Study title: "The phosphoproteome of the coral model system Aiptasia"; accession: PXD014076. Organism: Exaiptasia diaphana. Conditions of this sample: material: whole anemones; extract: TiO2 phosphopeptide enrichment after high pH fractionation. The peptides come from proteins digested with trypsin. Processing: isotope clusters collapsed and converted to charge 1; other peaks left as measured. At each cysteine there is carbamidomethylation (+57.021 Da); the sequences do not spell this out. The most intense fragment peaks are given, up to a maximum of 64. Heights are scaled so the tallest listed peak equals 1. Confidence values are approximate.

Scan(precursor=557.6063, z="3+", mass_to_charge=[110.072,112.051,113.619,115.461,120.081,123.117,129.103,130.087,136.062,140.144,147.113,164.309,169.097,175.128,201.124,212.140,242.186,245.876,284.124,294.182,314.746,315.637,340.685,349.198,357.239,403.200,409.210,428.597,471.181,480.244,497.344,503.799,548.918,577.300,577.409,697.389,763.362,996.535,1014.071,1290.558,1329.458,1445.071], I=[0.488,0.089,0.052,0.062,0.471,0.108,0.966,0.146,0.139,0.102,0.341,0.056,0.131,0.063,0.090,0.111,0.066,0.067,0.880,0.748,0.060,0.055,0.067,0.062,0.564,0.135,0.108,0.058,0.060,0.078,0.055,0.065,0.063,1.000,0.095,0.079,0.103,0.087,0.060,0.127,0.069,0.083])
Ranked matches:
1. KIT(ph)KEDIGEPADFK (0.99)
Formula: C71H116N17O27P
Monoisotopic mass: 1669.7964 Da
Precursor error: +0.4 ppm
Bond coverage: 7 of 13
Source protein: Wiskott-Aldrich syndrome protein (A0A913XDY0)
Residues whose order the peaks leave open: K1-I2, T3-I7, G8-E9
Annotated peaks:
147.113 → y1 +K
294.182 → y2 +F
409.210 → y3 +D
480.244 → y4 +A
577.300 → y5 +P
763.362 → y7 +GE
242.186 → b2 +KI
129.103 → y1-18
130.087 → y1-17
697.389 → b6-98
349.198 → b6-98^2
996.535 → b9-98
284.124 → internal-GEP
120.081 → imm(F)